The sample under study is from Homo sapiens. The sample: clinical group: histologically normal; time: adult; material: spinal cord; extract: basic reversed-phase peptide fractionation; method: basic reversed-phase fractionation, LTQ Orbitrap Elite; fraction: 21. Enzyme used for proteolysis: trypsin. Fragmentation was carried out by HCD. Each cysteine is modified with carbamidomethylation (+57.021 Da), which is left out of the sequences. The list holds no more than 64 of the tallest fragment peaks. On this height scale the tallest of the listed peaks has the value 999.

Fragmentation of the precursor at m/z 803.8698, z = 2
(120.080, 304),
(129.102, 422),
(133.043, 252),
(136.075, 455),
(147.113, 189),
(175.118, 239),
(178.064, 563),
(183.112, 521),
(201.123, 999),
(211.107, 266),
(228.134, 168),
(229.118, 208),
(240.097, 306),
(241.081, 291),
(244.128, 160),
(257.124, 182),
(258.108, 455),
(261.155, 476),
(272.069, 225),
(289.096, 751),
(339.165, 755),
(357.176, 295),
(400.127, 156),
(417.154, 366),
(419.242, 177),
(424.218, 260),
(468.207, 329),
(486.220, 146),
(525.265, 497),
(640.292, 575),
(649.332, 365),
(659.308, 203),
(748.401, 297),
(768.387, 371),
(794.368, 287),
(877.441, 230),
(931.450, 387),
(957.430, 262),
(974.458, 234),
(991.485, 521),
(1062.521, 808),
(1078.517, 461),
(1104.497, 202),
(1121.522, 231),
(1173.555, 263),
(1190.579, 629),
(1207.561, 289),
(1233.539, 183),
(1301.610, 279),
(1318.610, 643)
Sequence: EVQEFYK(carb)DTYNK, fairly confident, 95%
Molecular formula: C72H103N17O25; Calculated monoisotopic mass: 1605.7311 Da; Intensity explained: 48%; Protein match: CD9 antigen (CD9, P21926); Protein positions: 120-131; Neutral mass: 1605.725 Da; Order not shown by the fragments: E1-V2, Y6-K7
Fragment assignments: 147.113 [y(1)], 261.155 [y(2)], 424.218 [y(3)], 525.265 [y(4)], 640.292 [y(5)], 974.458 [y(7)], 1121.522 [y(8)], 229.118 [b(2)], 357.176 [b(3)], 486.220 [b(4)], 129.102 [y(1)-H2O], 244.128 [y(2)-NH3], 794.368 [y(6)-NH3], 957.430 [y(7)-NH3], 1104.497 [y(8)-NH3], 1233.539 [y(9)-NH3], 211.107 [b(2)-H2O], 339.165 [b(3)-H2O], 468.207 [b(4)-H2O], 201.123 [a(2)], 228.134 [internal-VQ], 240.097 [internal-QE-H2O], 258.108 [internal-QE], 120.080 [imm F], 136.075 [imm Y]
Another precursor seems to contribute: CQQQANEVTEIMR, charge 2, m/z 803.87; its peaks: 175.118 [y(1)], 289.096 [b(2)], 417.154 [b(3)], 419.242 [y(3)], 649.332 [y(5)], 748.401 [y(6)], 877.441 [y(7)], 991.485 [y(8)], 1062.521 [y(9)], 1190.579 [y(10)]